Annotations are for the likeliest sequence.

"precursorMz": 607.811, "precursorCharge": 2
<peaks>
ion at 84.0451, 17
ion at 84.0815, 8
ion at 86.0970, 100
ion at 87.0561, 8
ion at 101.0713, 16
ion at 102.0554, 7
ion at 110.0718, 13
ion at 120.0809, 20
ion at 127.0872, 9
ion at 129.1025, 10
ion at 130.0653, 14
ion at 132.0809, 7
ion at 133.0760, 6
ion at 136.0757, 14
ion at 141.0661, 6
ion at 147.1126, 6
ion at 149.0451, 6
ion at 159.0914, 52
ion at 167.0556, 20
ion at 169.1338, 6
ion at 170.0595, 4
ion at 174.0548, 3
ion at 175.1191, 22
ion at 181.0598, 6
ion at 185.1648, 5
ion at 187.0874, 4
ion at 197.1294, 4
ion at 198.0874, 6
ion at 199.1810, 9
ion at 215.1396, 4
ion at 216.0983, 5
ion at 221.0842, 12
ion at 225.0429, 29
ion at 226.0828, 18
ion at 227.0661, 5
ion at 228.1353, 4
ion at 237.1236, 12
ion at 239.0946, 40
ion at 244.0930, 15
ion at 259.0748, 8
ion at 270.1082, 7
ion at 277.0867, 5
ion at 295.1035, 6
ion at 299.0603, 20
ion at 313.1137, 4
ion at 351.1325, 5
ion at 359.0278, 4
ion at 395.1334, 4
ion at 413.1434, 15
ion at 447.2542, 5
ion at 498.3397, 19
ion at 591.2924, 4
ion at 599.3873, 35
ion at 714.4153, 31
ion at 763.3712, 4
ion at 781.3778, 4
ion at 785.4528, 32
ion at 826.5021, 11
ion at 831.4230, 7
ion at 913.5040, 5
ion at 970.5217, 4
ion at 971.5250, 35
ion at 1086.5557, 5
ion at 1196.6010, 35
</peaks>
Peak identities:
mz,ion
175.1191,y1 +R
498.3397,y4 +PIL
599.3873,y5 +T
714.4153,y6 +D
785.4528,y7 +A
971.5250,y8 +W
1086.5557,y9 +D
244.0930,b2 +QD
226.0828,b2-H2O
227.0661,b2-NH3
413.1434,b3-NH3
101.0713,a1
216.0983,a2
84.0451,imm. Q-NH3
86.0970,imm. L/I
159.0914,imm. W
Putative IDs:
1. QDWADTPILR 0.99
Calculated monoisotopic mass: 1213.6091 Da
Intensity explained: 49%
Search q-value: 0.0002

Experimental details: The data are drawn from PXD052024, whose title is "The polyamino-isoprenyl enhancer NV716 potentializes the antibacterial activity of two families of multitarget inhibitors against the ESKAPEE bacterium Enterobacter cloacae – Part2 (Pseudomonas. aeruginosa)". Sample species: Pseudomonas aeruginosa BWHPSA046. Experimental condition: strain: PAO1; material: total cell lysate; extract: streptavidin enrichment of desthiobiotin-clicked proteins. Proteolytic enzyme: trypsin. Mass spectrometer used: Q Exactive Plus. Charge deconvolution was applied to those fragments whose charge was readable.